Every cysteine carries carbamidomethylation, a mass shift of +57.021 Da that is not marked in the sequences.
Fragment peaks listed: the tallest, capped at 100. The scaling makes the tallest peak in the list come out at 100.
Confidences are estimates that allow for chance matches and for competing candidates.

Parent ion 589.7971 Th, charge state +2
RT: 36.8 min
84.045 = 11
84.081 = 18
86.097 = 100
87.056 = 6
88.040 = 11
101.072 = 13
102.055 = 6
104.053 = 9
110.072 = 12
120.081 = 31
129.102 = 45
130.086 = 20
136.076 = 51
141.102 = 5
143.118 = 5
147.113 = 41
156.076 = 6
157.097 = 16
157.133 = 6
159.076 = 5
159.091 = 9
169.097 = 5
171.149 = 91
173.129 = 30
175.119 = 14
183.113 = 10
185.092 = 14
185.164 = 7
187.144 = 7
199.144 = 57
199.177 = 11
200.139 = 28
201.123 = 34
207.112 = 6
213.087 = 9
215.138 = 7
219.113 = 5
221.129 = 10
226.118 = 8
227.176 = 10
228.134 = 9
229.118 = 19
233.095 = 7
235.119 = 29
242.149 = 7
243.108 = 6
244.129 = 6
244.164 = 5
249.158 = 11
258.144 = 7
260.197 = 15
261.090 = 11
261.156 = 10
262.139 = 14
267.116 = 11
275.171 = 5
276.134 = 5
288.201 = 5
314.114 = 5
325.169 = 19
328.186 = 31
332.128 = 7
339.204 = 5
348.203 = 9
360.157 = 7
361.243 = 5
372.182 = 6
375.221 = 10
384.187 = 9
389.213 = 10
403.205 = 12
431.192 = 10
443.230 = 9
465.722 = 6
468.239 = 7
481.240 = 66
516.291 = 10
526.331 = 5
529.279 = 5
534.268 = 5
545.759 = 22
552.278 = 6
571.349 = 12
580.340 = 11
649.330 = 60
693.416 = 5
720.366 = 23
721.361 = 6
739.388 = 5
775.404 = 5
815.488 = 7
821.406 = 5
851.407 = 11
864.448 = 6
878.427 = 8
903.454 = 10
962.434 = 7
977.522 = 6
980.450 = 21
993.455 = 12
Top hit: VVEMAPAPHLD (99%)
Modifications: none
Chemical formula: C52H83N13O16S
Theoretical neutral mass: 1177.5801 Da
Intensity explained: 42%
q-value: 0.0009
From protein: Pyruvate carboxylase (PSYICH_LOCUS11609, A0A9P0CYZ9)
Species: Psylliodes chrysocephalus
Order taken from the database: H9-D11
What each peak is: 86.097 L/I immonium; 171.149 a2; 481.240 y4; 649.330 y6; 199.144 b2; 328.186 b3; 720.366 y7; 980.450 y9; 229.118 y2-H2O; 325.169 y6++; 110.072 H immonium; 851.407 y8; 84.045 E-H2O immonium; 88.040 D immonium; 516.291 internal PAPHL; 384.187 y3; 104.053 M immonium; 348.203 internal PHL; 332.128 internal EMA; 962.434 y9-H2O; 360.157 internal VEM; 102.055 E immonium; 552.278 y5; 534.268 y5-H2O; 314.114 internal EMA-H2O

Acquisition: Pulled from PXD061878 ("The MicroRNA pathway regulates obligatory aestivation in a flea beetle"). Species sampled: Psylliodes chrysocephalus. The sample: material: whole body, adult females (pool of 4). The proteins were cleaved with trypsin. Mass spectrometer Q Exactive, fragmentation HCD.